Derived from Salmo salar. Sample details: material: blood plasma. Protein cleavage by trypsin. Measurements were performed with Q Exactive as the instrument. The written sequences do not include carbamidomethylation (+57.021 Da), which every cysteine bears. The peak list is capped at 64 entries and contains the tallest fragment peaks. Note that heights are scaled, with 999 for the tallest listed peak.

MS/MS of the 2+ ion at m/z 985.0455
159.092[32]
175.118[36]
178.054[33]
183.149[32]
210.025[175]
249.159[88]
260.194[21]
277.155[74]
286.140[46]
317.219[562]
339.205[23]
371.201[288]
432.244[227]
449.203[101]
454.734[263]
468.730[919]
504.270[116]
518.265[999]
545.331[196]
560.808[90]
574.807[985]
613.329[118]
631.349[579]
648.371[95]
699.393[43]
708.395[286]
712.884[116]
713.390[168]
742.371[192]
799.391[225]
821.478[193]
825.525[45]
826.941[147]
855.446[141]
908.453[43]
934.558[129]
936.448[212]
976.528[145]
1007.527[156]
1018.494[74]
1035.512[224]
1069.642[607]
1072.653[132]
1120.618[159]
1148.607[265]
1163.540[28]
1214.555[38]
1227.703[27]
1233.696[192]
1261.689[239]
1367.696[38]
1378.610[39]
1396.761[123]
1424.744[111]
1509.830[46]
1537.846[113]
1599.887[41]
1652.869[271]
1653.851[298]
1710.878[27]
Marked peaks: 260.194 is y2 +LK, 317.219 is y3 +G, 432.244 is y4 +D, 545.331 is y5 +I, 708.395 is y6 +Y, 821.478 is y7 +I, 934.558 is y8 +I, 1227.703 is y11 +GHV, 371.201 is b3 +RVD, 613.329 is b5 +LE, 742.371 is b6 +E, 799.391 is b7 +G, 936.448 is b8 +H, 468.730 is b8^2, 1035.512 is b9 +V, 518.265 is b9^2, 1148.607 is b10 +I, 574.807 is b10^2, 1261.689 is b11 +I, 631.349 is b11^2, 1424.744 is b12 +Y, 712.884 is b12^2, 1537.846 is b13 +I, 1652.869 is b14 +D, 826.941 is b14^2, 855.446 is b15^2 +G, 1018.494 is b9-NH3, 908.453 is a8, 1007.527 is a9, 1120.618 is a10, 1233.696 is a11, 1396.761 is a12, 976.528 is precursor-NH3^2, 249.159 is IY-CO internal, 277.155 is IY internal, 286.140 is IDG internal, 449.203 is YIDG internal, 713.390 is b12^2 M+1
Proposed peptide: RVDLEEGHVIIYIDGLK (50%); RVDLEEGHVIIYLDGLK (50%)